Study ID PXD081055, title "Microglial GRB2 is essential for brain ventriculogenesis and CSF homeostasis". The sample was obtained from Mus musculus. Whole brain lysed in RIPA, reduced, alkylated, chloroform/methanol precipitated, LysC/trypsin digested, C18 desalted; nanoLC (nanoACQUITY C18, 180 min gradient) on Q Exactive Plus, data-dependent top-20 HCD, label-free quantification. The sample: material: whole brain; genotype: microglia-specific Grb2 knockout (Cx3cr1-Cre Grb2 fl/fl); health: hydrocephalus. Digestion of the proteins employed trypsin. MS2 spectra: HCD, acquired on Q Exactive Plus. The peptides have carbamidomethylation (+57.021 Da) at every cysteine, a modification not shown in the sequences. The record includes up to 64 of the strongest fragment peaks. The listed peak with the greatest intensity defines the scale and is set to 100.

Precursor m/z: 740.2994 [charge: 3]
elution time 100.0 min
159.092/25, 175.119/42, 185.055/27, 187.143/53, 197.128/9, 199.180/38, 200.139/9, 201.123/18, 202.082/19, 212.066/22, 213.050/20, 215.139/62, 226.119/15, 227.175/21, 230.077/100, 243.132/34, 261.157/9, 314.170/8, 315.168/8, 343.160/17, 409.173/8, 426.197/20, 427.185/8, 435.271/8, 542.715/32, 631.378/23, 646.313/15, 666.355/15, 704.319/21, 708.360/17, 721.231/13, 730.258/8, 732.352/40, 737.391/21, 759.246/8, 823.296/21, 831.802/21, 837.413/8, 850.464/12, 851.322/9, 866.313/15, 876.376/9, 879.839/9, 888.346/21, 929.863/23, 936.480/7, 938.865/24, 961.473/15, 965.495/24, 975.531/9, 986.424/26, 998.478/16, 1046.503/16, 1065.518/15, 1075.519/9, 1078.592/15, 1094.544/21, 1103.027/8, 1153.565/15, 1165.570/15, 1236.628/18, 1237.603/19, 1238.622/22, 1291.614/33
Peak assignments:
m/z 230.077: b2
m/z 986.424: y9-H2O
m/z 159.092: immonium W
m/z 938.865: y16 2+
m/z 929.863: y16-H2O 2+
m/z 212.066: b2-H2O
m/z 704.319: y6
m/z 823.296: y14-NH3 2+
m/z 831.802: y14 2+
m/z 888.346: y15 2+
m/z 213.050: b2-NH3
m/z 426.197: b4-H2O
m/z 202.082: a2
m/z 343.160: b3
m/z 261.157: y2
m/z 876.376: y8
m/z 879.839: y15-NH3 2+
m/z 315.168: a3
m/z 427.185: b4-NH3
Hits:
- DNLTLWTSDMQGDGEEQNK + a calcium ion in place of two protons (+37.947 Da) (site open), probability 40%
Measured neutral mass: 2217.876 Da